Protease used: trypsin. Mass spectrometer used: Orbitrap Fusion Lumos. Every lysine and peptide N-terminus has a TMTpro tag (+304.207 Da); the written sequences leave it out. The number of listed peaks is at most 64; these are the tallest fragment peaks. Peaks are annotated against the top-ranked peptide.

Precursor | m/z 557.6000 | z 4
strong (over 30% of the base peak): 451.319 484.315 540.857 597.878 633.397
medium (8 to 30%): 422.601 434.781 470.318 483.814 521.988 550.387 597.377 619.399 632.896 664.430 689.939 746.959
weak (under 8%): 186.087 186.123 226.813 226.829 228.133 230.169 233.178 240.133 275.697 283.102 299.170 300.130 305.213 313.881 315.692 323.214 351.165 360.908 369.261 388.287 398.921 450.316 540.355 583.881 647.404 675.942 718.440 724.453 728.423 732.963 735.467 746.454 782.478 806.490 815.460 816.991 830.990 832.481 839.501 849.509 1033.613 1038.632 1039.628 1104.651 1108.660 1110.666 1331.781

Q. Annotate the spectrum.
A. 597.878 -> b5++ | 633.397 -> b6++ | 484.315 -> b3++ | 451.319 -> y1 | 540.857 -> b4++ | 434.781 -> b2++ | 689.939 -> b7++ | 550.387 -> y2 | 664.430 -> y3 | 746.959 -> b8++ | 186.087 -> internal NA | 369.261 -> b1++ | 647.404 -> y3-NH3 | 832.481 -> y5-NH3 | 305.213 -> intact tag | 228.133 -> internal IN | 849.509 -> y5 | 735.467 -> y4 | 718.440 -> y4-NH3 | 782.478 -> b9++ | 299.170 -> internal INA | 300.130 -> internal NAN | 830.990 -> b10-NH3++ | 839.501 -> b10++ | 275.697 -> y2++

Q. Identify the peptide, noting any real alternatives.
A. KMVINALNANVK - 99%

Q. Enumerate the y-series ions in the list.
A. y1, y2, y3, y4 and y5.